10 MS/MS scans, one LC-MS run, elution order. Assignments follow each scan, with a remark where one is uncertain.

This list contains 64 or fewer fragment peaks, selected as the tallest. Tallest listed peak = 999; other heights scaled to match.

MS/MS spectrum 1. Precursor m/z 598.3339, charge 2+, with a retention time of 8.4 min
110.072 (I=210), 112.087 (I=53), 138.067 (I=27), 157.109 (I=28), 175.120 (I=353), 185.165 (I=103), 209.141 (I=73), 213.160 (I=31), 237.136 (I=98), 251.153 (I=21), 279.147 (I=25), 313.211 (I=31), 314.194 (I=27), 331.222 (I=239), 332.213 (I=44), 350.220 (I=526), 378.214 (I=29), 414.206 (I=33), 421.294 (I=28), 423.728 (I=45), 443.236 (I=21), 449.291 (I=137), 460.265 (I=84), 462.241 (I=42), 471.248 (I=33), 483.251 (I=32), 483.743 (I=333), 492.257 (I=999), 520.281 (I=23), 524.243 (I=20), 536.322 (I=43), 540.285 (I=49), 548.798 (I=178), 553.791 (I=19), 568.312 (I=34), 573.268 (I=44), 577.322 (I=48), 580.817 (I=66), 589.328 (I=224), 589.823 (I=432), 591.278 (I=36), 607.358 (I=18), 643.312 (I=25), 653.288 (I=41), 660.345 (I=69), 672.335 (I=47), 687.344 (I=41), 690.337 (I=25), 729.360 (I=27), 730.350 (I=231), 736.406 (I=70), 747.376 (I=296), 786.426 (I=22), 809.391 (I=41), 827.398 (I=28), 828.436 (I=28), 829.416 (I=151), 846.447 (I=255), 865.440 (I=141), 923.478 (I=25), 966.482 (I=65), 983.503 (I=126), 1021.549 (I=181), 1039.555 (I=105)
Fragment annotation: 175.12 y1, 331.22 y2, 460.27 y3, 660.35 y5, 747.38 y6, 846.45 y7, 423.73 y7²⁺, 983.50 y8, 492.26 y8²⁺, 548.80 y9²⁺, 213.16 b2, 350.22 b3, 449.29 b4, 536.32 b5, 607.36 b6, 736.41 b7, 865.44 b8, 1021.55 b9, 157.11 y1-H2O, 313.21 y2-H2O, 314.19 y2-NH3, 443.24 y3-NH3, 643.31 y5-NH3, 729.36 y6-H2O, 730.35 y6-NH3, 828.44 y7-H2O, 829.42 y7-NH3, 966.48 y8-NH3, 483.25 y8-H2O²⁺, 483.74 y8-NH3²⁺, 540.29 y9-NH3²⁺, 332.21 b3-H2O, 185.17 a2, 421.29 a4, 589.33 parent-H2O²⁺, 589.82 parent-NH3²⁺, 209.14 internal HV-CO, 237.14 internal HV, 251.15 internal IH, 110.07 Imm-H, 112.09 Imm-R-NH3
Leading candidate: VIHVSAEERR (confidence 0.99)

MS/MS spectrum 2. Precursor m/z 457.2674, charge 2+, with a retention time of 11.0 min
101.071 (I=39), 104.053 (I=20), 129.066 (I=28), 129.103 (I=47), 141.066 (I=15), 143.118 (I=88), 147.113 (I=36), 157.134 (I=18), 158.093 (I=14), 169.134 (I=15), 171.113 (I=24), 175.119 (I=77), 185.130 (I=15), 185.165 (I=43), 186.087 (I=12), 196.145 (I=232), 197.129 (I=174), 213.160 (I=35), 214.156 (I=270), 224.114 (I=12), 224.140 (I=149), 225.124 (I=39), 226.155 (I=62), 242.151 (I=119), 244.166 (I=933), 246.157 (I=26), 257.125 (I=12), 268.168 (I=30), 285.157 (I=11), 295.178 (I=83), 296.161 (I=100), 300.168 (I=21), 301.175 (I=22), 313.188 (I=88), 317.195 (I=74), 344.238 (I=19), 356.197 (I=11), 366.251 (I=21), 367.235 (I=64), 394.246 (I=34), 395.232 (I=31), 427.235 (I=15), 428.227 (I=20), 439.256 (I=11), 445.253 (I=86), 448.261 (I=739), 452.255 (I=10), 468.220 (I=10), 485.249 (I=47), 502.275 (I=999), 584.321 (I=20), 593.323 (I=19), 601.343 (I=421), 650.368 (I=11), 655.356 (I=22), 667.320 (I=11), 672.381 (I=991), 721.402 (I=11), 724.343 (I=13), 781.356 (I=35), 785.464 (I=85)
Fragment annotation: 175.12 y1, 246.16 y2, 317.20 y3, 445.25 y4, 502.28 y5, 601.34 y6, 301.18 y6²⁺, 672.38 y7, 785.46 y8, 242.15 b2, 313.19 b3, 158.09 y1-NH3, 300.17 y3-NH3, 428.23 y4-NH3, 485.25 y5-NH3, 584.32 y6-NH3, 655.36 y7-NH3, 224.14 b2-H2O, 225.12 b2-NH3, 295.18 b3-H2O, 296.16 b3-NH3, 394.25 b4-H2O, 395.23 b4-NH3, 452.26 b5-NH3, 650.37 b7-H2O, 721.40 b8-H2O, 101.07 a1, 214.16 a2, 448.26 parent-H2O²⁺, 143.12 internal AV-CO, 157.13 internal LA-CO, 171.11 internal AV, 185.13 internal LA, 186.09 internal GQ, 257.13 internal GQA, 285.16 internal VGQ, 356.20 internal AVGQ
Leading candidate: QLAVGQAAR (confidence 0.99)

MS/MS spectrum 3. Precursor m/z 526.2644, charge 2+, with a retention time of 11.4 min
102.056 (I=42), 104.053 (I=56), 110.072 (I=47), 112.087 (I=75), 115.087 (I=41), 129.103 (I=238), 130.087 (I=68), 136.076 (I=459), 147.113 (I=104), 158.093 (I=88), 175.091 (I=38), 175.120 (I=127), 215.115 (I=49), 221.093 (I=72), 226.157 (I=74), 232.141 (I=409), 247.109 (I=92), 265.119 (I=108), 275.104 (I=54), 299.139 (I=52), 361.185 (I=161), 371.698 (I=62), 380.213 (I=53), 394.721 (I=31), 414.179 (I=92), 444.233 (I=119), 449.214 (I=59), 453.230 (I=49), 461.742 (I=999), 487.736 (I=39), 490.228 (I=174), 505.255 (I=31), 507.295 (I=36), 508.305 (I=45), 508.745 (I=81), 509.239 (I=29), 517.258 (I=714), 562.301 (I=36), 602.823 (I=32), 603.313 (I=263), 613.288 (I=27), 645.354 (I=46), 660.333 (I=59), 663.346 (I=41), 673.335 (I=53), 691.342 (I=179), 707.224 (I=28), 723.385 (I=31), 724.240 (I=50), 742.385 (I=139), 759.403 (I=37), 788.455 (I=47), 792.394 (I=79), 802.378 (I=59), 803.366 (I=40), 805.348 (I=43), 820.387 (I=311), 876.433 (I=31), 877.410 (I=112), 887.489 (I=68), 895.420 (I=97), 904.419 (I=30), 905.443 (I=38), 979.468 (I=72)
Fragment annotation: 175.12 y1, 232.14 y2, 361.19 y3, 490.23 y4, 603.31 y5, 380.21 y6²⁺, 461.74 y7²⁺, 449.21 b3, 562.30 b4, 691.34 b5, 820.39 b6, 877.41 b7, 158.09 y1-NH3, 215.12 y2-NH3, 742.39 y6-NH3, 371.70 y6-NH3²⁺, 905.44 y7-NH3, 453.23 y7-NH3²⁺, 275.10 b2-H2O, 673.34 b5-H2O, 802.38 b6-H2O, 803.37 b6-NH3, 102.06 a1, 265.12 a2, 663.35 a5, 792.39 a6, 517.26 parent-H2O²⁺, 112.09 Imm-R-NH3, 136.08 Imm-Y
Leading candidate: EYRLEEGR (confidence 0.99)

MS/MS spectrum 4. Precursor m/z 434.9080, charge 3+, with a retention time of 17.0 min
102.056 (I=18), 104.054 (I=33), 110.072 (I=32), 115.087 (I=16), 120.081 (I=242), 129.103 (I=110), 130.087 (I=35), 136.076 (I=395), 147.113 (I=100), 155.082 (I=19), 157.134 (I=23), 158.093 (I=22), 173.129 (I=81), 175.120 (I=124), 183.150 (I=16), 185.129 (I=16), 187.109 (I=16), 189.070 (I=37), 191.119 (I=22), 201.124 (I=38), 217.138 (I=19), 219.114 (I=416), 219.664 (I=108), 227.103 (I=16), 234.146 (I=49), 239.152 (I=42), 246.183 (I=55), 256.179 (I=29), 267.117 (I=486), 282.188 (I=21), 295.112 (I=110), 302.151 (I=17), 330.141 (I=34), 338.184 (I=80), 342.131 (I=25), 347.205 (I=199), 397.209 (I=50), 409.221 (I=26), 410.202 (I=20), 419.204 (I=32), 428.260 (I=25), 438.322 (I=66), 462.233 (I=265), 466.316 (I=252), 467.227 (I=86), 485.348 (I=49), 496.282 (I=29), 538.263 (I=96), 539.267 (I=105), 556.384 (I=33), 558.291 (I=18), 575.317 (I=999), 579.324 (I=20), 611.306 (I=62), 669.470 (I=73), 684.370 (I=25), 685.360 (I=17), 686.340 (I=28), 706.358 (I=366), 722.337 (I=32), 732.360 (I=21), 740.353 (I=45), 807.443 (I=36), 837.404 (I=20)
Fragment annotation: 147.11 y1, 234.15 y2, 397.21 y3, 496.28 y4, 611.31 y5, 740.35 y6, 837.40 y7, 419.20 y7²⁺, 256.18 b2, 466.32 b4, 282.19 b5²⁺, 807.44 b7, 129.10 y1-H2O, 130.09 y1-NH3, 722.34 y6-H2O, 410.20 y7-H2O²⁺, 239.15 b2-NH3, 438.32 a4, 342.13 internal PED, 102.06 Imm-E, 136.08 Imm-Y
Leading candidate: VRPLPEDVYSK (confidence 0.99)
Likely also present: YMLDATR, charge 2, m/z 435.22; its peaks: 175.12 y1, 295.11 b2, 347.21 y3, 462.23 y4, 575.32 y5, 706.36 y6

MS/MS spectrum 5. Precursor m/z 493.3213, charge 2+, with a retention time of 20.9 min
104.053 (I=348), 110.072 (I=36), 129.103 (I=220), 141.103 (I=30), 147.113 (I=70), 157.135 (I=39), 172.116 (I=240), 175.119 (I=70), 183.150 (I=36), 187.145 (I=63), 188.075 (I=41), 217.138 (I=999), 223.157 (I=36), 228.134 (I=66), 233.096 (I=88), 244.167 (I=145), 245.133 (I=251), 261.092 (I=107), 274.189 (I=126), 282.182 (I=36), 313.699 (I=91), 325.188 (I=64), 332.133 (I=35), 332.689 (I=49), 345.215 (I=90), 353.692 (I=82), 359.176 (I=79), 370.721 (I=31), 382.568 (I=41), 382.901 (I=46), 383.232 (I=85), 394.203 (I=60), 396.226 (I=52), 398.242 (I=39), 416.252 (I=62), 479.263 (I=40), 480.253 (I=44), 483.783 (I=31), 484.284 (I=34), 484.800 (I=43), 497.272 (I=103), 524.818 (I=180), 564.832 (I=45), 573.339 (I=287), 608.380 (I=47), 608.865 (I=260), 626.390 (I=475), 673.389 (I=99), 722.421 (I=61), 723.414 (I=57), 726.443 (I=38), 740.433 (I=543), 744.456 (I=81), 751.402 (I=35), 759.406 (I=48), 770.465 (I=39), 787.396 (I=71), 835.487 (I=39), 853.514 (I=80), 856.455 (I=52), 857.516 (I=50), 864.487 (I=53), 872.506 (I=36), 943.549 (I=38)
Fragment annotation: 147.11 y1, 744.46 y6, 726.44 b6, 129.10 y1-H2O, 484.80 parent-NH3²⁺
Leading candidate: KIEEILLK (confidence 0.90)
Likely also present: MINPIATPK, charge 2, m/z 492.78; its peaks: 244.17 y2, 245.13 b2, 345.22 y3, 359.18 b3, 416.25 y4, 626.39 y6, 740.43 y7, 853.51 y8

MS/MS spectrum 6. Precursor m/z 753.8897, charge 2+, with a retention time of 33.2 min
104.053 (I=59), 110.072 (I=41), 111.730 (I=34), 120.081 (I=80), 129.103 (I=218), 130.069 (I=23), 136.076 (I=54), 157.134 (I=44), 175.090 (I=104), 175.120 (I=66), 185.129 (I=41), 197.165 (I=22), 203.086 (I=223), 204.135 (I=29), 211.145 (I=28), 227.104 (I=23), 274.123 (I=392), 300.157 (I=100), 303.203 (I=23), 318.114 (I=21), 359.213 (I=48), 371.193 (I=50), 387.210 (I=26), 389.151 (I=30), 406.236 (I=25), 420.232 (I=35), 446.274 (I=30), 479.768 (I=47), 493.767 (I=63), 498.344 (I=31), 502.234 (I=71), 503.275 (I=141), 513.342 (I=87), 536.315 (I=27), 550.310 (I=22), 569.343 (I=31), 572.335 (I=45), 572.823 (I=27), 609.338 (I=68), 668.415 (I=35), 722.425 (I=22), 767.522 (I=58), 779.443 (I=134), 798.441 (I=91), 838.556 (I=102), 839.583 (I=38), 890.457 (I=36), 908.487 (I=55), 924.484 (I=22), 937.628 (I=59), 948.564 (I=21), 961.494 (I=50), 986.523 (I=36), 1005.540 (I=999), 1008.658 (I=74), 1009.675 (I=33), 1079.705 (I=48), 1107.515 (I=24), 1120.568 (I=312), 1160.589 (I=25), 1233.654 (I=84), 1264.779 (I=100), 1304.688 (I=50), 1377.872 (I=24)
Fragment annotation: 175.12 y1, 446.27 y4, 609.34 y5, 722.43 y6, 779.44 y7, 908.49 y8, 1005.54 y9, 503.28 y9²⁺, 1120.57 y10, 1233.65 y11, 1304.69 y12, 203.09 b2, 274.12 b3, 387.21 b4, 502.23 b5, 175.09 a2, 359.21 a4, 157.13 internal AL-CO, 185.13 internal AL, 227.10 internal PE, 300.16 internal ALD, 371.19 internal AALD, 104.05 Imm-M, 136.08 Imm-Y
Leading candidate: MAALDPEGLYATVR (confidence 0.99)
Likely also present: KIGGAAAVAGVIPLLR, charge 2, m/z 753.49; its peaks: 498.34 y4, 569.34 b7, 668.42 b8, 767.52 y7, 838.56 y8, 937.63 y9, 1008.66 y10, 1079.71 y11, 1264.78 y14

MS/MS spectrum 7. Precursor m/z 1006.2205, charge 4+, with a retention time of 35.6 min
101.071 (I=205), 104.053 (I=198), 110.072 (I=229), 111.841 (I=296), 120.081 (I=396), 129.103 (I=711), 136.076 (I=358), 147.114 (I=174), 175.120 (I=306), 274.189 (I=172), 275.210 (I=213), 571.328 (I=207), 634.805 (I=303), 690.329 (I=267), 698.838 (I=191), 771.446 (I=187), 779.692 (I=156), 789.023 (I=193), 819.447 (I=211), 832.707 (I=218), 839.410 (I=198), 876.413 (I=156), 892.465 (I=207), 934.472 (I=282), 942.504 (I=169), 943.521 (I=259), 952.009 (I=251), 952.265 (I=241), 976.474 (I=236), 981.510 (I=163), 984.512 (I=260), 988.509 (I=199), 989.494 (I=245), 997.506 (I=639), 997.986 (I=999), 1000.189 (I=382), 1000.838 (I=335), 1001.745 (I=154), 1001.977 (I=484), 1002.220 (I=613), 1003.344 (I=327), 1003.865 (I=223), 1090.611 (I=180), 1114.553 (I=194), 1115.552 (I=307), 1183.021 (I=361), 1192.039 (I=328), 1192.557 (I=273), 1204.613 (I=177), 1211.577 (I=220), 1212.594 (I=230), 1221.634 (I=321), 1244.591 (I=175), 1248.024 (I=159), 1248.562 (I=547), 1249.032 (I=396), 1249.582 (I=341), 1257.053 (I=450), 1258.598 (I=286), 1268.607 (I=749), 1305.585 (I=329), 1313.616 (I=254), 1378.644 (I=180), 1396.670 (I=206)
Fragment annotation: 147.11 y1, 275.21 y2, 819.45 y7, 934.47 y8, 1211.58 y11, 1268.61 y12, 634.81 y12²⁺, 1396.67 y13, 698.84 y13²⁺, 1257.05 b21²⁺, 1313.62 b22²⁺, 129.10 y1-H2O, 1378.64 y13-H2O, 690.33 y13-NH3²⁺, 1183.02 b20-NH3²⁺, 1248.56 b21-NH3²⁺, 101.07 a1, 1001.98 parent-NH3⁴⁺, 104.05 Imm-M, 110.07 Imm-H, 120.08 Imm-F, 136.08 Imm-Y, 1002.22 parent-NH3⁴⁺ iso1
Leading candidate: QYVEEGHYDGTIFHRVMDGFMIQGGGYDANMVEKK (confidence 0.60)

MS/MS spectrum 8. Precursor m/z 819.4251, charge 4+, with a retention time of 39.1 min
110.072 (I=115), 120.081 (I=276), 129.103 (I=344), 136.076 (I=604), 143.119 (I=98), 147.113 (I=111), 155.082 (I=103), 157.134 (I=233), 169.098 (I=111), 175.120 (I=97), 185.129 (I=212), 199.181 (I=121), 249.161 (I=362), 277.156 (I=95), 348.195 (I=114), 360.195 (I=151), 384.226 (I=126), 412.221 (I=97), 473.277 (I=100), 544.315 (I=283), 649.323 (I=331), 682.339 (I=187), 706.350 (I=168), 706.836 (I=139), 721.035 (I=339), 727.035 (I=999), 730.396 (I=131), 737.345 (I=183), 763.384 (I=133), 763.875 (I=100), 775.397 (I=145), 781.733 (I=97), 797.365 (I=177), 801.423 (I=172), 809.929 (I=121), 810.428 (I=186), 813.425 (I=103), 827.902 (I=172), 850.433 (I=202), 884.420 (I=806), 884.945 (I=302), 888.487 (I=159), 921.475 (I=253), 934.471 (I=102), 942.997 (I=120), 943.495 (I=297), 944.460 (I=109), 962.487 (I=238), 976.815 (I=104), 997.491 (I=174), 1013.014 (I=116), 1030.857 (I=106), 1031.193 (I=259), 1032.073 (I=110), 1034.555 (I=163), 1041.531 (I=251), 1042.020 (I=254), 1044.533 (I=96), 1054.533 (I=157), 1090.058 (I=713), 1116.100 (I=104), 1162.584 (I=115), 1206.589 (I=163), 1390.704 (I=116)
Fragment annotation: 147.11 y1, 682.34 y6, 797.37 y7, 884.42 y8, 997.49 y9, 943.00 y17²⁺, 1030.86 y27³⁺, 1054.53 y28³⁺, 185.13 b2, 348.20 b3, 1390.70 b12, 976.82 b26³⁺, 129.10 y1-H2O, 934.47 y17-NH3²⁺, 1041.53 y19-NH3²⁺, 763.88 b14-H2O²⁺, 157.13 a2, 384.23 internal TPGK, 136.08 Imm-Y, 1031.19 y27³⁺ iso1
Leading candidate: LAYVDQNRESLTPGKTVYELISDGYDTVK (confidence 0.90)

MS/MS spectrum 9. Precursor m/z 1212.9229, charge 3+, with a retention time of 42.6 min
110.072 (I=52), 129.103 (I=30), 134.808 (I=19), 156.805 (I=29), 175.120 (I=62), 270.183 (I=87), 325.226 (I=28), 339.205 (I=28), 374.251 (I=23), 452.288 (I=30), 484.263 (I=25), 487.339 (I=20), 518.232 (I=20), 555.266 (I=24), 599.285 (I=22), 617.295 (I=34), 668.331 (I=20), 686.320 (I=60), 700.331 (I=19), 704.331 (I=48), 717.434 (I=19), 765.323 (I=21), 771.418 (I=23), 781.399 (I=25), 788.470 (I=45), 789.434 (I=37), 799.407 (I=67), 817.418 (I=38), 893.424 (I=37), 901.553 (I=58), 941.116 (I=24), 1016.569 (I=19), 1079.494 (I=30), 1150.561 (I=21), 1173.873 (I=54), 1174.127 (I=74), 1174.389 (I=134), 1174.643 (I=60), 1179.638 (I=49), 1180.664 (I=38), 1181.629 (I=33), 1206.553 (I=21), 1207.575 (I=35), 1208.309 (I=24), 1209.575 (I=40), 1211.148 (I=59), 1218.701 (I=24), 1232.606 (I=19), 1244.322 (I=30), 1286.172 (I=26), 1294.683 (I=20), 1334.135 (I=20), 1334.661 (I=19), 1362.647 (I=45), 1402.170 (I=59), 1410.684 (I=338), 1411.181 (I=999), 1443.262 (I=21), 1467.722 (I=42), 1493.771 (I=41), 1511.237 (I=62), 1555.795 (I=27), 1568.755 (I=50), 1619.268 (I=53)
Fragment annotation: 175.12 y1, 374.25 y3, 487.34 y4, 717.43 y6, 788.47 y7, 901.55 y8, 1016.57 y9, 1179.64 y10, 1294.68 y11, 1555.80 y14, 1410.68 y25²⁺, 270.18 b3, 617.30 b6, 704.33 b7, 817.42 b8, 1402.17 y25-NH3²⁺, 484.26 b5-H2O, 599.29 b6-H2O, 686.32 b7-H2O, 799.41 b8-H2O, 129.10 a2, 1411.18 y25²⁺ iso1
Leading candidate: VGLMTDSIPGGFYNEKGEWGGFDYDIATEIAKR (confidence 0.90)

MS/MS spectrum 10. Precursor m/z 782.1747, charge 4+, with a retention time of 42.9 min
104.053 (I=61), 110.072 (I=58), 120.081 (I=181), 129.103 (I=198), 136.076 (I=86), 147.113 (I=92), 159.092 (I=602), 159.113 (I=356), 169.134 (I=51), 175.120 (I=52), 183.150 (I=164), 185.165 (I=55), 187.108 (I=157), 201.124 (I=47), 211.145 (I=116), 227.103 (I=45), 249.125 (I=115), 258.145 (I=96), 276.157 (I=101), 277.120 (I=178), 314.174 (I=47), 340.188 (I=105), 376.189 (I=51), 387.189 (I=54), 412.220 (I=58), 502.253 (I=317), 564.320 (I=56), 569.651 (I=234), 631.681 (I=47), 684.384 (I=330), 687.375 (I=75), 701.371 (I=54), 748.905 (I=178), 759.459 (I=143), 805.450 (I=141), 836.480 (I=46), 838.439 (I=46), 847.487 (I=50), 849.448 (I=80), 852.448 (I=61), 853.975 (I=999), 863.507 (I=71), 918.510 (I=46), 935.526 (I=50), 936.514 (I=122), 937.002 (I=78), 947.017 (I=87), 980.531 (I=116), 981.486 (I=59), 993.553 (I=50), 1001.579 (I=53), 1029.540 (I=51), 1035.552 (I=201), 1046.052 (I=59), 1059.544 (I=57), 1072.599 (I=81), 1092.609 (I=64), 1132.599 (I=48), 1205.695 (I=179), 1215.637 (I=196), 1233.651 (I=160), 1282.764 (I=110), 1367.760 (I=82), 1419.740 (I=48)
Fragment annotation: 147.11 y1, 276.16 y2, 502.25 y4, 1367.76 y12, 684.38 y12²⁺, 748.91 y13²⁺, 805.45 y14²⁺, 853.98 y15²⁺, 569.65 y15³⁺, 947.02 y16²⁺, 631.68 y16³⁺, 1046.05 y18²⁺, 838.44 y22³⁺, 980.53 y26³⁺, 187.11 b2, 258.15 b3, 387.19 b4, 863.51 b8, 1035.55 b10, 1132.60 b11, 1233.65 b12, 1419.74 b13, 129.10 y1-H2O, 1215.64 b12-H2O, 701.37 b13-H2O²⁺, 159.11 a2, 183.15 internal PI-CO, 211.15 internal PI, 227.10 internal EP, 314.17 internal AEI, 340.19 internal PIE, 110.07 Imm-H, 159.09 Imm-W
Leading candidate: SVAEILHLGDPTWPIEPGDRLTLLPEEK (confidence 0.99)
Likely also present: FEVLANPDRLFMPEGKPLALEPVAFAVR, charge 4, m/z 782.43; its peaks: 175.12 y1, 277.12 b2, 376.19 b3, 759.46 y7, 1001.58 y9, 1282.76 y12

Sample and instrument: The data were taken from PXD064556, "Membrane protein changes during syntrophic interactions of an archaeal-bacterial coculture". Species in the dataset: Nitratidesulfovibrio vulgaris str. Hildenborough and Methanococcus maripaludis S2. Protease used: trypsin. Which instrument and fragmentation? Orbitrap Exploris 480 and HCD.